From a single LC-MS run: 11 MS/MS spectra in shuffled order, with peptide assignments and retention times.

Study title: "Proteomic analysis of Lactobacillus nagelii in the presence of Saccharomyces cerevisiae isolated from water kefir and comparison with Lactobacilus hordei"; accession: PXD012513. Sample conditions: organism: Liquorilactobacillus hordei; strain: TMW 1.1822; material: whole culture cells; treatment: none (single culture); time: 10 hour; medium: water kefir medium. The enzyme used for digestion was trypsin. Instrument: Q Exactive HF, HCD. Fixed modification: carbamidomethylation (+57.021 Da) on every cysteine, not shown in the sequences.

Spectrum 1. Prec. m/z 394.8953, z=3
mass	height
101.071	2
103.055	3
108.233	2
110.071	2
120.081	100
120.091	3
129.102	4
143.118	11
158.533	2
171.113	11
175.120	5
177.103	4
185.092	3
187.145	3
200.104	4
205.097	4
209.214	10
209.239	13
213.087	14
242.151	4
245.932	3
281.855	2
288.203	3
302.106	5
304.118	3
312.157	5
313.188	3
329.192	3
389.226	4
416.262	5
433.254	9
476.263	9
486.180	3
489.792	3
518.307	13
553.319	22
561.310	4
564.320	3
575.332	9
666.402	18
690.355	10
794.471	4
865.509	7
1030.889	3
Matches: {"FGLAQLHQLR": "99%"}
Ions assigned:
101.071: imm. Q
110.071: imm. H
120.081: imm. F
143.118: GL-CO internal
171.113: GL internal
175.120: y1
177.103: a2
200.104: AQ internal
205.097: b2
242.151: QL internal
288.203: y2
313.188: LAQ internal
389.226: b4
416.262: y3
433.254: y7 2+
489.792: y8 2+
518.307: y9 2+
553.319: y4
666.402: y5
794.471: y6
865.509: y7
tR = 70.4 min

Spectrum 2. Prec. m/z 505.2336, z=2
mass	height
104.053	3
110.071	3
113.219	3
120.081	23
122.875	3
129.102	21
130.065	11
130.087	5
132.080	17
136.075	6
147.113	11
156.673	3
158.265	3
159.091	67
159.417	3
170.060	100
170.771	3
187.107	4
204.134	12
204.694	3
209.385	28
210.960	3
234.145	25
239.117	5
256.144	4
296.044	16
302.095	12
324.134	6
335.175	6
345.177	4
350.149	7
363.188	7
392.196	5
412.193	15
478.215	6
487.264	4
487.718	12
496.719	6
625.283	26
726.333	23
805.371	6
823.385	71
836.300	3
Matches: {"WPTFDESK": "99%"}
Ions assigned:
120.081: imm. F
129.102: y1-H2O
130.087: y1-NH3
147.113: y1
159.091: imm. W
234.145: y2
256.144: a2
345.177: y3-H2O
363.188: y3
412.193: y7 2+
478.215: y4
496.719: p-NH3 2+
625.283: y5
726.333: y6
805.371: y7-H2O
823.385: y7
tR = 68.0 min

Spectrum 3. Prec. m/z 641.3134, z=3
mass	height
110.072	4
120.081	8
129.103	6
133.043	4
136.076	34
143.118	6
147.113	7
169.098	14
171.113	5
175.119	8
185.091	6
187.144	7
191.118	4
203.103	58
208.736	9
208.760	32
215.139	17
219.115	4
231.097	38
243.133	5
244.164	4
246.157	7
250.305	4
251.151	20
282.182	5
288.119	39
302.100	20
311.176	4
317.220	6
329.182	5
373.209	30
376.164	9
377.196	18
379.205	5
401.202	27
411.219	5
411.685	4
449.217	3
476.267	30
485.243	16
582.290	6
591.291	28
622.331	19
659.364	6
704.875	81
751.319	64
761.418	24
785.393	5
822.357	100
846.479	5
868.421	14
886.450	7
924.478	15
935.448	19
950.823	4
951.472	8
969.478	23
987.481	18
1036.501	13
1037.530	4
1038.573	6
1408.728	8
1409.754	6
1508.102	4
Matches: {"LHIGNSYTTIACDVMAR": "99%"}
Ions assigned:
110.072: imm. H
133.043: imm. C(cam)
136.076: imm. Y
143.118: IG-CO internal
171.113: IG internal
175.119: y1
185.091: TT-H2O internal
187.144: TI-CO internal
203.103: TT internal
215.139: TI internal
246.157: y2
251.151: b2
376.164: y6 2+
377.196: y3
411.685: y7 2+
476.267: y4
485.243: b9-H2O 2+
591.291: y5
622.331: b6
751.319: y6
785.393: b7
822.357: y7
868.421: b8-H2O
886.450: b8
935.448: y8
969.478: b9-H2O
987.481: b9
1036.501: y9
tR = 84.3 min

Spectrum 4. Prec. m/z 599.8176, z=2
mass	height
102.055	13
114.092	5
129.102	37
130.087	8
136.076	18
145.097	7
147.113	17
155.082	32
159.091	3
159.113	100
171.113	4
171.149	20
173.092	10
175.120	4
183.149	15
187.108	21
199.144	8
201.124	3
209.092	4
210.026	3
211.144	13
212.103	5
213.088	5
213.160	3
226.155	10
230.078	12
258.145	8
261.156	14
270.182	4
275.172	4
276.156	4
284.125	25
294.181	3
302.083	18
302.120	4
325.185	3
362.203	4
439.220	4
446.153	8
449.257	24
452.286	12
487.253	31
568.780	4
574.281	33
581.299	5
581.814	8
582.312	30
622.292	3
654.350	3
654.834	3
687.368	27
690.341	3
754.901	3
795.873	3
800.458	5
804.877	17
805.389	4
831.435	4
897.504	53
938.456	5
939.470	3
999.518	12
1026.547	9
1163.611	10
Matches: {"ATEPLLSPENK": "99%"}
Ions assigned:
102.055: imm. E
129.102: y1-H2O
130.087: y1-NH3
145.097: a2
147.113: y1
155.082: b2-H2O
173.092: b2
261.156: y2
284.125: b3-H2O
449.257: y8 2+
487.253: y4
574.281: y5
687.368: y6
800.458: y7
897.504: y8
1026.547: y9
tR = 50.9 min

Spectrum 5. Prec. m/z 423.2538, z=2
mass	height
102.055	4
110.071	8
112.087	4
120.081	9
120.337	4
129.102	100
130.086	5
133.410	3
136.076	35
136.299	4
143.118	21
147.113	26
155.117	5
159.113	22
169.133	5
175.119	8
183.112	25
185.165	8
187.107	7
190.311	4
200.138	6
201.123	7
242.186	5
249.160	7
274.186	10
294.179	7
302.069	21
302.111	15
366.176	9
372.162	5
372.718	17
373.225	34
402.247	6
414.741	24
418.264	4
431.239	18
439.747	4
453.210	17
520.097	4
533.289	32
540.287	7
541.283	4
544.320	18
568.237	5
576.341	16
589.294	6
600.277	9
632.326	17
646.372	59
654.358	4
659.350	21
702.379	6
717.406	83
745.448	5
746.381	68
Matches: {"KAIMNLR": "99%"}
Ions assigned:
112.087: imm. R-NH3
175.119: y1
183.112: b2-NH3
200.138: b2
402.247: y3
414.741: p-NH3 2+
533.289: y4
541.283: b5-NH3
646.372: y5
654.358: b6-NH3
717.406: y6
tR = 37.6 min

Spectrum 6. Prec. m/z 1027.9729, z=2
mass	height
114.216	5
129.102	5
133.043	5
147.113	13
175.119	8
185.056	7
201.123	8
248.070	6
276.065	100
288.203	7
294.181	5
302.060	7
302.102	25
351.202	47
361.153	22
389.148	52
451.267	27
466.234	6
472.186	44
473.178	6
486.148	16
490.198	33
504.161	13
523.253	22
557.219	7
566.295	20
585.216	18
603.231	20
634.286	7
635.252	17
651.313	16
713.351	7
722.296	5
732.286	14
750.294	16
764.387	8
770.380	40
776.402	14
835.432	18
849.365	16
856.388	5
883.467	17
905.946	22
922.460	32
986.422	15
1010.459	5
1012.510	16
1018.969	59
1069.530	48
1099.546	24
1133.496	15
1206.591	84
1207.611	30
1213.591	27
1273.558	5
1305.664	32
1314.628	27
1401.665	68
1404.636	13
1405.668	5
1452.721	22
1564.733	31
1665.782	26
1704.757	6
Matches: {"EDGSDVFVHFSAIQGDGFK": "99%"}
Ions assigned:
129.102: y1-H2O
147.113: y1
294.181: y2
302.102: b3
351.202: y3
466.234: y4
486.148: b5-H2O
504.161: b5
523.253: y5
585.216: b6-H2O
603.231: b6
634.286: y6-NH3
651.313: y6
722.296: a7
732.286: b7-H2O
750.294: b7
764.387: y7
776.402: y14 2+
835.432: y8
849.365: b8
905.946: y17 2+
922.460: y9
986.422: b9
1018.969: p-H2O 2+
1069.530: y10
1133.496: b10
1206.591: y11
1273.558: b12-H2O
1305.664: y12
1404.636: b13
1452.721: y13
1704.757: b16
tR = 92.6 min

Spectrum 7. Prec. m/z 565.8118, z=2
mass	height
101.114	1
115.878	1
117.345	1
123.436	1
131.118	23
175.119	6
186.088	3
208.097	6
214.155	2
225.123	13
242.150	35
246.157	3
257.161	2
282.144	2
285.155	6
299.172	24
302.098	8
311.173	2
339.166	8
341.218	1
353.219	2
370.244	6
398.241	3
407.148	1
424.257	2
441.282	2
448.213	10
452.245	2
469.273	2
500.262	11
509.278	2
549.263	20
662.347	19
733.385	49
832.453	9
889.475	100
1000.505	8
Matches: {"IQGVALTGSER": "99%"}
Ions assigned:
175.119: y1
186.088: QG internal
214.155: a2
225.123: b2-NH3
242.150: b2
282.144: b3-NH3
285.155: QGV internal
299.172: b3
341.218: GVAL internal
370.244: a4
398.241: b4
441.282: a5
448.213: y4
469.273: b5
500.262: y10-H2O 2+
549.263: y5
662.347: y6
733.385: y7
832.453: y8
889.475: y9
1000.505: y10-NH3
tR = 49.3 min

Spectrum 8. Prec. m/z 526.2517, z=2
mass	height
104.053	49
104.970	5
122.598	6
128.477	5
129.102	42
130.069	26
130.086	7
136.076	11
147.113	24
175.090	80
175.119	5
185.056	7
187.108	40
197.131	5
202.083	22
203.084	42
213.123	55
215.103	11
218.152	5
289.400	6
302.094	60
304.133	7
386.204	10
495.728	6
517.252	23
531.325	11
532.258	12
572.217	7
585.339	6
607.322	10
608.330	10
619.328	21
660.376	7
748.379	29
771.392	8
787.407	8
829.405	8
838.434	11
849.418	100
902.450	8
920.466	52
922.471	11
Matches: {"MATEEETIK": "99%"}
Ions assigned:
104.053: imm. M
129.102: y1-H2O
130.086: y1-NH3
147.113: y1
175.090: a2
203.084: b2
304.133: b3
517.252: p-H2O 2+
619.328: y5
748.379: y6
849.418: y7
902.450: y8-H2O
920.466: y8
tR = 33.9 min

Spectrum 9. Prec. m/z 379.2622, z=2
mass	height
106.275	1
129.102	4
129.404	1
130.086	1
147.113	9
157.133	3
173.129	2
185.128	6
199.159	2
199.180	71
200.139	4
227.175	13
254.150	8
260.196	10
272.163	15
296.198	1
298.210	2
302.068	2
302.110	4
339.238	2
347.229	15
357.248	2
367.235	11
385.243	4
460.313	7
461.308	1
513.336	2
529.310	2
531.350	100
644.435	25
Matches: {"LIALSIK": "99%"}
Ions assigned:
129.102: y1-H2O
130.086: y1-NH3
147.113: y1
157.133: IA-CO internal
185.128: IA internal
199.180: a2
227.175: b2
254.150: ALS-H2O internal
260.196: y2
272.163: ALS internal
298.210: b3
347.229: y3
385.243: IALS internal
460.313: y4
513.336: y5-H2O
531.350: y5
644.435: y6
tR = 73.4 min

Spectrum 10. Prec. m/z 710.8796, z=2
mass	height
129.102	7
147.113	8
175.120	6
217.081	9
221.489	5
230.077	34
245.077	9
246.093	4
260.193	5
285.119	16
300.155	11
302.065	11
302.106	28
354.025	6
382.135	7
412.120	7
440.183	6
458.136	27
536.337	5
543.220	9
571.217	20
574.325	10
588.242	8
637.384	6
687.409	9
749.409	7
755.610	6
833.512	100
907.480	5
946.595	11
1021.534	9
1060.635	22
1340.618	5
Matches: {"GGDMNLPVTYLLK": "99%"}
Ions assigned:
129.102: y1-H2O
147.113: y1
230.077: b3
260.193: y2
458.136: b5-NH3
536.337: y4
571.217: b6-NH3
574.325: PVTYL internal
588.242: b6
637.384: y5
687.409: PVTYLL internal
833.512: y7
946.595: y8
1060.635: y9
tR = 102.9 min

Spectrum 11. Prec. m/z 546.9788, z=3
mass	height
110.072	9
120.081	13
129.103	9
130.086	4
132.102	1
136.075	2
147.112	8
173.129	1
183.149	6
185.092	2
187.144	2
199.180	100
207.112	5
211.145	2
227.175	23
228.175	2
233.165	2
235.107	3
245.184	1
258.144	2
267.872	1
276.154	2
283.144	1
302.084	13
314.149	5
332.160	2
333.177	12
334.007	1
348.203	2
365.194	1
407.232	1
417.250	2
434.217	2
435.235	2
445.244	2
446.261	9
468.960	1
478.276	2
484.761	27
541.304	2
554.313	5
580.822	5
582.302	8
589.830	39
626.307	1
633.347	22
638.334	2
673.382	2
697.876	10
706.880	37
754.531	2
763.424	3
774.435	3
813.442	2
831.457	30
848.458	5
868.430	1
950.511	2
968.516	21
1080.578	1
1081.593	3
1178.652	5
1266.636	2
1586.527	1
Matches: {"LIFSPLHGTGAVLGEK": "99%"}
Ions assigned:
110.072: imm. H
120.081: imm. F
129.103: y1-H2O
130.086: y1-NH3
147.112: y1
183.149: PL-CO internal
185.092: SP internal
199.180: a2
207.112: FS-CO internal
211.145: PL internal
227.175: b2
235.107: FS internal
258.144: y2-H2O
276.154: y2
314.149: FSP-H2O internal
332.160: FSP internal
333.177: y3
348.203: PLH internal
435.235: SPLH internal
445.244: IFSP internal
446.261: y4
484.761: y10 2+
541.304: y11 2+
580.822: y12-H2O 2+
589.830: y12 2+
633.347: y13 2+
673.382: y7
697.876: y14-H2O 2+
706.880: y14 2+
763.424: y15 2+
774.435: y8
813.442: y9-H2O
831.457: y9
950.511: y10-H2O
968.516: y10
1081.593: y11
1178.652: y12
tR = 84.1 min